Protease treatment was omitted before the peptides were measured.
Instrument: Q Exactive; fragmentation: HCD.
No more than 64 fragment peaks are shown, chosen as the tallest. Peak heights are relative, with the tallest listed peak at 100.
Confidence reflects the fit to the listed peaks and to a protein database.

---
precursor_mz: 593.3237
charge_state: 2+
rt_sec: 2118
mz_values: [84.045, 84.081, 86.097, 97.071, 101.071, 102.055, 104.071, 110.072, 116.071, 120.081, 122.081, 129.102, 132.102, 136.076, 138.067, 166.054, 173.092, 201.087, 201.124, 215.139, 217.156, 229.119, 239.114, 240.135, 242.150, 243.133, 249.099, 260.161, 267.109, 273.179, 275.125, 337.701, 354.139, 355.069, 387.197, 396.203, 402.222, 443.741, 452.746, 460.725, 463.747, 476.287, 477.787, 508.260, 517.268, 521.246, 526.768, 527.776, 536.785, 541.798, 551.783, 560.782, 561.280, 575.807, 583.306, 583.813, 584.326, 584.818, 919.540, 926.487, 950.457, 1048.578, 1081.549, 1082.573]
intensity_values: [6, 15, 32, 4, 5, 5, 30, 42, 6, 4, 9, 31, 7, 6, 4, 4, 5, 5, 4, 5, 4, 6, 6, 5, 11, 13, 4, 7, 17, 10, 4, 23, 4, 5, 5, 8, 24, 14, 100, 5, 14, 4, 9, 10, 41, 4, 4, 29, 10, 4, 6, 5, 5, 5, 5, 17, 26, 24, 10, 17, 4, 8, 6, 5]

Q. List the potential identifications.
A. HEVREFKQL
Estimated confidence: 99%

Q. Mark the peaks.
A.
84.05 imm. E-H2O
84.08 imm. K-NH3
86.10 imm. L/I
101.07 imm. Q
102.06 imm. E
110.07 imm. H
120.08 imm. F
132.10 y1
239.11 a2
242.15 y2-H2O
243.13 y2-NH3
249.10 b2-H2O
260.16 y2
267.11 b2
402.22 y6-NH3²⁺
463.75 b7²⁺
527.78 b8²⁺
919.54 y7
926.49 b7
1048.58 y8

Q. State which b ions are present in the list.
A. b2, b7 and b8.